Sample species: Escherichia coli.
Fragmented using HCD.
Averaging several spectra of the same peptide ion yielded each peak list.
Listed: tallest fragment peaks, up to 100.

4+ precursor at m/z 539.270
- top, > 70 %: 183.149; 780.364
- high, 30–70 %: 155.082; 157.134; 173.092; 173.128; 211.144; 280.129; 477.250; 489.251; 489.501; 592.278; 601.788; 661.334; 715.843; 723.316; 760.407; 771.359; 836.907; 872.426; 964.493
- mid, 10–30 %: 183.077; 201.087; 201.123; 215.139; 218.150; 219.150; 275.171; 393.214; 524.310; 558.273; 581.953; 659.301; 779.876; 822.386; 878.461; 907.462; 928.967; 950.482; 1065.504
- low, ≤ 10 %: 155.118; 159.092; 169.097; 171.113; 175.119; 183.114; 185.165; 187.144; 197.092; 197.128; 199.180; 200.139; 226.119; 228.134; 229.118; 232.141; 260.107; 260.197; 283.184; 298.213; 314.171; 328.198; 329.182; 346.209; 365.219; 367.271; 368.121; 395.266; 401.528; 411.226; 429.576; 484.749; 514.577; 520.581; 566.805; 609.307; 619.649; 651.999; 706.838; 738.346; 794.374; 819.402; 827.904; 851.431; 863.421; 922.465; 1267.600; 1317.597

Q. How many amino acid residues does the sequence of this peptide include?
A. 19 residues.

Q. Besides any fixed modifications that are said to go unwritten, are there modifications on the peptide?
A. Reportable modification: yes; deamidation on N15.

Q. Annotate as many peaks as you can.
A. {"y2 +AK": 218.150, "y3 +Q": 346.209, "y4 +M": 477.250, "y5 +N[Deamidated]": 592.278, "y6 +M": 723.316, "y7 +V": 822.386, "y8 +K": 950.482, "y9 +D": 1065.504, "y10(2+) +H": 601.788, "y10(3+)": 401.528, "y11 +D": 1317.597, "y11(2+)": 659.301, "y12(2+) +L": 715.843, "y13(2+) +E": 780.364, "y13(3+)": 520.581, "y14(2+) +I": 836.907, "y14(3+)": 558.273, "y15(2+) +A": 872.426, "y15(3+)": 581.953, "y16(2+) +L": 928.967, "y16(3+)": 619.649, "y17(3+) +P": 651.999, "y17(4+)": 489.251, "b2 +EA": 201.087, "b4 +PL": 411.226, "y2-H2O": 200.139, "y2-NH3": 201.123, "y3-H2O": 328.198, "y3-NH3": 329.182, "y12-H2O(2+)": 706.838, "y13-H2O(2+)": 771.359, "y14-H2O(2+)": 827.904, "y15-H2O(2+)": 863.421, "b2-H2O": 183.077, "b3-H2O": 280.129, "b4-H2O": 393.214, "a2": 173.092, "internal AP": 169.097, "internal PL-CO": 183.149, "internal PL": 211.144, "internal LD": 229.118, "internal MQ": 260.107, "internal LAI": 298.213, "internal AIE": 314.171, "internal DHD": 368.121, "internal PLAI": 395.266, "internal PLAIE": 524.310, "y17(4+) 13C": 489.501}

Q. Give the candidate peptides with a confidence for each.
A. EAPLAIELDHDKVMN[Deamidated]MQAK [99%]